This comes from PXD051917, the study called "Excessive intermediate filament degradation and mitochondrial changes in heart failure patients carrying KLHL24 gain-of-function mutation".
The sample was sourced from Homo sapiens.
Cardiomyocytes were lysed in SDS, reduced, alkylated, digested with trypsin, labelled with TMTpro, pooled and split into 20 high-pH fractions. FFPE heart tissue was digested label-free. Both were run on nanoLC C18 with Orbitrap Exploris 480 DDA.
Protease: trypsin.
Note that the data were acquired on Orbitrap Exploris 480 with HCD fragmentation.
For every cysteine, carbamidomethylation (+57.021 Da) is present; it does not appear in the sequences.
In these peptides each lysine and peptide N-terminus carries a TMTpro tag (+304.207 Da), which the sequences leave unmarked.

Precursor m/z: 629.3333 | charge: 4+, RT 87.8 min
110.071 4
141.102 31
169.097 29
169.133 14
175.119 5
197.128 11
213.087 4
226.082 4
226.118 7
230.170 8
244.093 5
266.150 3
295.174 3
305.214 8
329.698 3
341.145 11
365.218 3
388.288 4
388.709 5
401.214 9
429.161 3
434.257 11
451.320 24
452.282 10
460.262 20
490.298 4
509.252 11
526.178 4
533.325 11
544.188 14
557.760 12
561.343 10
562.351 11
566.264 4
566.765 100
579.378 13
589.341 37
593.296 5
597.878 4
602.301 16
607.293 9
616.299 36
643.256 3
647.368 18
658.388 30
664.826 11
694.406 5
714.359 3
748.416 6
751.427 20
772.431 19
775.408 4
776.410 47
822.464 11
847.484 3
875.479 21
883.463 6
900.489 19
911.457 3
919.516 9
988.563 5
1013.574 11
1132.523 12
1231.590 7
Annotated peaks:
110.071: immonium H
141.102: int PA-28
169.097: int PA
169.133: int VP-28
197.128: int VP
213.087: int PD
226.118: int PAG
244.093: int DQ
266.150: int PAP
295.174: b2^2+
305.214: intact tag
341.145: int PAGD
365.218: int PVPA
401.214: b4^2+
429.161: int PDTD
451.320: y1
452.282: b1
460.262: y6^2+
509.252: b6^2+
544.188: int PDTDD
557.760: b7-18^2+
561.343: a2
562.351: y2-17
566.765: b7^2+
579.378: y2
589.341: b2
607.293: b8-18^2+
616.299: b8^2+
643.256: int PDTDDV
664.826: b9^2+
694.406: y3
714.359: b10^2+
751.427: y4
822.464: y5
919.516: y6
1132.523: b7
1231.590: b8
Best match: FHPDTDDVPVPAPAGDQK
Confidence: very strong, 99%
Runners-up: none found
Molecular formula: C100[13C]14H174N24[15N]4O35; Precursor error: -0.3 ppm; Intensity explained: 66%; From protein: Nucleobindin-1 (NUCB1, Q02818); Precursor neutral mass: 2513.304 Da
Further peaks fit a co-eluting peptide: EVNEVIQNPATITR, charge 3, m/z 630.02; its peaks: y1 175.119, y4 490.298, b2 533.325, b3 647.368, y6 658.388, y7 772.431, b4 776.410, b5 875.479, y8 900.489, b6 988.563, y9 1013.574